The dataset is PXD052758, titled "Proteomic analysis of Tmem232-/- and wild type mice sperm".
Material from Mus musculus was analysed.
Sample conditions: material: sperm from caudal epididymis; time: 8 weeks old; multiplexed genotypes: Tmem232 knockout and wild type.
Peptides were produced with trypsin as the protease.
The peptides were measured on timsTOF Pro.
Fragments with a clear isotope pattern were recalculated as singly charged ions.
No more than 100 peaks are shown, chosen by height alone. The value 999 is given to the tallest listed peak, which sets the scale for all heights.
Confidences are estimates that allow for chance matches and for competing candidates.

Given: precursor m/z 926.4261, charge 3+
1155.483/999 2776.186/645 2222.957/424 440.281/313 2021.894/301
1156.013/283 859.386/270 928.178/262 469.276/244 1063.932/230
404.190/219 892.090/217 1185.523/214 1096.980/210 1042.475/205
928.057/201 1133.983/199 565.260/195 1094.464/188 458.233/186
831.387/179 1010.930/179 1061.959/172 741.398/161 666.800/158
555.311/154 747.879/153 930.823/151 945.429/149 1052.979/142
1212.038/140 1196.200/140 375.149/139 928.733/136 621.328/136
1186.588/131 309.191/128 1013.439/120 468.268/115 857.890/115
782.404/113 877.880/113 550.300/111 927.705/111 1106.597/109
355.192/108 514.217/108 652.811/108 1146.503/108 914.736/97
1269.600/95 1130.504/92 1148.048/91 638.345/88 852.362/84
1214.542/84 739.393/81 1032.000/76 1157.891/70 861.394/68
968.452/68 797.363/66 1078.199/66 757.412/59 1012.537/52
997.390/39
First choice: GPSLISTTPASSSSSNSSSPSPSDTSSHK
Reliability: very likely
Not ruled out: n/a
PTMs: none | Calculated mass: 2776.2635 Da | Precursor mass error: -2.5 ppm | Cleavages seen: 10 of 28 | Observed mass: 2776.256 Da
What each peak is:
458.233: y4
945.429: y9
1042.475: y10
565.260: y11^2
1010.930: y21^2
2222.957: y23
1155.483: y24^2
1212.038: y25^2
355.192: b4
555.311: b6
757.412: b8
1012.537: b11
1186.588: b13
1146.503: y24-H2O^2
638.345: b7-H2O
739.393: b8-H2O